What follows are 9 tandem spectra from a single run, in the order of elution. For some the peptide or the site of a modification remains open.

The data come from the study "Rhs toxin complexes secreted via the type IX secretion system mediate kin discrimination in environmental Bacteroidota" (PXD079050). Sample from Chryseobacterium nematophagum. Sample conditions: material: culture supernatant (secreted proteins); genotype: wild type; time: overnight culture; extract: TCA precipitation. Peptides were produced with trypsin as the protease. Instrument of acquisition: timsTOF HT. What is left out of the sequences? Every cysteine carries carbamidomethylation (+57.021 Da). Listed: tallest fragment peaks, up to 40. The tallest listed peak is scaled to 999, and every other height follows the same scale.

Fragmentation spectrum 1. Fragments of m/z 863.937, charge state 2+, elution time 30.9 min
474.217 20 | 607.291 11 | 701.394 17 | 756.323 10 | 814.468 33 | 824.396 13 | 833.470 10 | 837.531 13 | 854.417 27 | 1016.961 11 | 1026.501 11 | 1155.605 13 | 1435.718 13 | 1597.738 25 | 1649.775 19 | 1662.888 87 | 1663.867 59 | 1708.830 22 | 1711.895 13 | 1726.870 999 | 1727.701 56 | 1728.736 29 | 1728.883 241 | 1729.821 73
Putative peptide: SKEEVKINVFDM[Oxidation]SGK
Probability correct: 60%
Could also be: something unlisted 40%
Neutral mass: 1725.859 Da
Marked peaks: 1726.870 [parent], 814.468 [b7], 474.217 [b4], 701.394 [b6], 1026.501 [y9]

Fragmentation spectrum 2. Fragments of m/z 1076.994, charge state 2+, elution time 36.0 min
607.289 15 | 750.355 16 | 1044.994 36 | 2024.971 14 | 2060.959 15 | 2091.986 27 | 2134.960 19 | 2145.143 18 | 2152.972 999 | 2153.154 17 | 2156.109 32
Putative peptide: M[Oxidation]IQVFDGEKGYFDQM[Oxidation]GQK
Probability correct: 60%
Could also be: something unlisted 40%
Neutral mass: 2151.973 Da
Marked peaks: 2152.972 [parent], 1044.994 [parent-CH4SO^2+], 750.355 [b6], 607.289 [y5]

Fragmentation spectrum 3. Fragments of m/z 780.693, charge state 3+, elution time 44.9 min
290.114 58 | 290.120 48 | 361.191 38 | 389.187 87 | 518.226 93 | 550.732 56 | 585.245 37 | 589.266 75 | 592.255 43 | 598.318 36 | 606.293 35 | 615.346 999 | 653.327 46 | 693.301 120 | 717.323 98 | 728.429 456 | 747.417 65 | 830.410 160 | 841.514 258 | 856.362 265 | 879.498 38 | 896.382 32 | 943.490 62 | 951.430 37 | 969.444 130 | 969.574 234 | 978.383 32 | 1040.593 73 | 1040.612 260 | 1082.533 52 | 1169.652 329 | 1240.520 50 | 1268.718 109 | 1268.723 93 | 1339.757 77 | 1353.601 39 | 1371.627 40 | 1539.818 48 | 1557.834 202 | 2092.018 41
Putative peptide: TGSFGSSASNFGSALIYTCGNNK
Probability correct: 90%
Could also be: none
Bond coverage: 6 of 22 | Protein: Fibrobacter succinogenes major paralogous domain-containing protein (D1632_06130, A0A3M7LB12) | Protein's organism: Chryseobacterium nematophagum | Neutral mass: 2339.057 Da
Marked peaks: 856.362 [y7], 969.444 [y8], 693.301 [y6], 1082.533 [y9], 1240.520 [b14-H2O], 592.255 [y5], 1371.627 [b15], 1353.601 [b15-H2O], 951.430 [y8-H2O], 896.382 [b10]

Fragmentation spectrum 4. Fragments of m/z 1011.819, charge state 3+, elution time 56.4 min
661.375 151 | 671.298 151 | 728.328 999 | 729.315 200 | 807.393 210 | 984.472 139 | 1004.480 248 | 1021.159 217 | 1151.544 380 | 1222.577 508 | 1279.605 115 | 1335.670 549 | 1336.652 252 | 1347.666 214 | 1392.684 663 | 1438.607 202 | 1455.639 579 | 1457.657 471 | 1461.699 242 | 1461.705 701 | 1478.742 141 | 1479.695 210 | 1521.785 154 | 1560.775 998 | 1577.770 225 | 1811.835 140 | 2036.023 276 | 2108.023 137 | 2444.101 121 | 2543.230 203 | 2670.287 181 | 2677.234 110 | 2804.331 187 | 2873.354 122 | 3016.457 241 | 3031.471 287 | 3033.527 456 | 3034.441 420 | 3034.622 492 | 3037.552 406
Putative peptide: VTSYGADISWAALGSVPANGYEYYYSTK
Probability correct: 90%
Could also be: none
Bond coverage: 7 of 27 | Protein: T9SS C-terminal target domain-containing protein (D1632_13480, A0A3M7L7M7) | Protein's organism: Chryseobacterium nematophagum | Neutral mass: 3032.435 Da
Marked peaks: 728.328 [y12^2+], 1560.775 [b16-H2O], 1392.684 [b14], 1455.639 [y12], 1335.670 [b13], 1222.577 [b12], 1151.544 [b11], 1461.699 [b15-H2O], 807.393 [b8], 1479.695 [b15], 1438.607 [y12-NH3], 671.298 [y11-NH3^2+], 1811.835 [y16]

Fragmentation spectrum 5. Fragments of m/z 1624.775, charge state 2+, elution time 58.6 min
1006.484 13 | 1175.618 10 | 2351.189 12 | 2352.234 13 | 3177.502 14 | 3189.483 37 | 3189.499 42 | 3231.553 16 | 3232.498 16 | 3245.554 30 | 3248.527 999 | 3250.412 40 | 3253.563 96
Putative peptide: IEGAMYNQVSGFITGIASASDTDAVQGTETSK
Probability correct: 60%
Could also be: something unlisted 40%
Neutral mass: 3247.535 Da
Marked peaks: 3248.527 [parent], 1006.484 [b9]

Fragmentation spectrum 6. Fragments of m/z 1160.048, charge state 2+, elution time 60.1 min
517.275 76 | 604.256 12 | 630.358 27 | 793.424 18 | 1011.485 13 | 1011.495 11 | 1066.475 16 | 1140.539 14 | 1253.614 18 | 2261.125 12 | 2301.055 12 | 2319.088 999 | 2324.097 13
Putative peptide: YPDVEYAEVLESMYLPASSR
Probability correct: 90%
Could also be: none
Bond coverage: 7 of 19 | Protein: Gliding motility lipoprotein GldK (gldK, A0A3M7L8S6) | Protein's organism: Chryseobacterium nematophagum | Neutral mass: 2318.081 Da
Marked peaks: 2319.088 [parent], 517.275 [y5], 630.358 [y6], 793.424 [y7], 1253.614 [y11], 1066.475 [b9], 1140.539 [y10], 604.256 [b5], 1011.495 [y9]

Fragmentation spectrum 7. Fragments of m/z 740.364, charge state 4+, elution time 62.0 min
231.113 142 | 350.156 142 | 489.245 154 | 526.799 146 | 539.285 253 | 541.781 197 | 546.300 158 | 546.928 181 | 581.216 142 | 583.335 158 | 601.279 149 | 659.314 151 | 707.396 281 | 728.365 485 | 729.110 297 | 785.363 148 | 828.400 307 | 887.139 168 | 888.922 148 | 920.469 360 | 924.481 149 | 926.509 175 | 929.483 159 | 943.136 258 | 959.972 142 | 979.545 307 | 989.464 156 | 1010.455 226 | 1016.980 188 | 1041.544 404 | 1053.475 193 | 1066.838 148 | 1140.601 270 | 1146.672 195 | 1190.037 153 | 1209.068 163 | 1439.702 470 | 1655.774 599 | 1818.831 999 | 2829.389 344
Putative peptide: MAVNKPTLADVYSEEYAHFLEVFER
Probability correct: 90%
Could also be: none
Bond coverage: 6 of 24 | Neutral mass: 2957.427 Da
Marked peaks: 1818.831 [y14], 1655.774 [y13], 1439.702 [y11], 1041.544 [b10], 828.400 [y13^2+], 1140.601 [b11], 943.136 [y24^3+], 1016.980 [y16^2+], 926.509 [b9]

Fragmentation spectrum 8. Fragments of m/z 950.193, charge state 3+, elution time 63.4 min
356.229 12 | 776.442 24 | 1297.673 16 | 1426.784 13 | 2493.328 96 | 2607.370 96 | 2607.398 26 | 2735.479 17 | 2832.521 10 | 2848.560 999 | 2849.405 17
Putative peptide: IKNPSSVLNLEDLKPGVYLLEFTMK
Probability correct: 60%
Could also be: something unlisted 40%
Neutral mass: 2847.557 Da
Marked peaks: 2848.560 [parent], 2607.370 [y23], 2493.328 [y22], 776.442 [b14^2+], 2735.479 [y24], 1297.673 [y11], 356.229 [b3]

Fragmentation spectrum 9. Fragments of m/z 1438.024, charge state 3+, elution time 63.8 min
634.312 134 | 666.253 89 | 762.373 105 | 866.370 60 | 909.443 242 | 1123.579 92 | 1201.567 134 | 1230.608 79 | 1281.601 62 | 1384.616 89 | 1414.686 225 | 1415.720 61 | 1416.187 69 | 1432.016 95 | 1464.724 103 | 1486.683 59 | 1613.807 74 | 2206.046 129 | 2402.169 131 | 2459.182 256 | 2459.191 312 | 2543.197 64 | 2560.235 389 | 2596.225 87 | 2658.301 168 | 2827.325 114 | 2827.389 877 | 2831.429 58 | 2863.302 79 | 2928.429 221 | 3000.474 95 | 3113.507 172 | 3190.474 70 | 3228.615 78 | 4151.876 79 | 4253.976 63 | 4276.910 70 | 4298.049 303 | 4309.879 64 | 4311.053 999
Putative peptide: MDFSNASLGYLNATPAVTGPVDLNFTNTNYTIFQGTNNTK
Probability correct: 90%
Could also be: none
Bond coverage: 15 of 39 | Neutral mass: 4311.050 Da
Marked peaks: 2827.389 [y26], 2560.235 [y23], 2459.182 [y22], 909.443 [y8], 2928.429 [y27], 3113.507 [y29], 1201.567 [y21^2+], 634.312 [y6], 2402.169 [y21], 2206.046 [y19], 762.373 [y7], 1464.724 [y27^2+], 1432.016 [parent-H2O^3+], 1123.579 [y10], 666.253 [b6], 1384.616 [b13], 2596.225 [b25], 1613.807 [y30^2+], 2543.197 [y23-NH3], 866.370 [b8]